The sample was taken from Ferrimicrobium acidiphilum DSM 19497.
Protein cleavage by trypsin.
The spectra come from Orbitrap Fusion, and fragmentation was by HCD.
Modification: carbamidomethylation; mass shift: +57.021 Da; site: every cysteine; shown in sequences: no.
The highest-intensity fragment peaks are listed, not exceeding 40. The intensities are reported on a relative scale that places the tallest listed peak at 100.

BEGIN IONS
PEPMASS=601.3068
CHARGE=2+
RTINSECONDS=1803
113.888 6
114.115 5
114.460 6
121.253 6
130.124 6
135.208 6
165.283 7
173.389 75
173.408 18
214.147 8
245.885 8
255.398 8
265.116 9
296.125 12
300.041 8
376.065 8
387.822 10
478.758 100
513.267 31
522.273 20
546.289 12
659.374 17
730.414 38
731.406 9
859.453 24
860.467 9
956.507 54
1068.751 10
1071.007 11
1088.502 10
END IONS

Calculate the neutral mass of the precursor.
M = (m/z − 1.00728) × 2 = 1200.599 Da.

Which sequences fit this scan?
1) ASSPEALEEIR | 99%

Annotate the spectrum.
y(8)(2+)	478.758
y(9)-18(2+)	513.267
y(9)(2+)	522.273
y(4)	546.289
y(5)	659.374
y(6)	730.414
y(7)	859.453
y(8)	956.507

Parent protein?
HhH-GPD superfamily base excision DNA repair protein (FEAC_01130, A0A0D8FY85), residues 173 to 183.

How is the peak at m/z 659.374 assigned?
The peak at m/z 659.374 comes from y(5), that is, the last 5 residues (LEEIR), charge 1+.

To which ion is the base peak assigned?
m/z 478.758 is y(8)(2+): the last 8 residues (PEALEEIR), charge 2+.

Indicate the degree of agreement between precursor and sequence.
The m/z should be 601.3066 in theory, so the error is +0.3 ppm.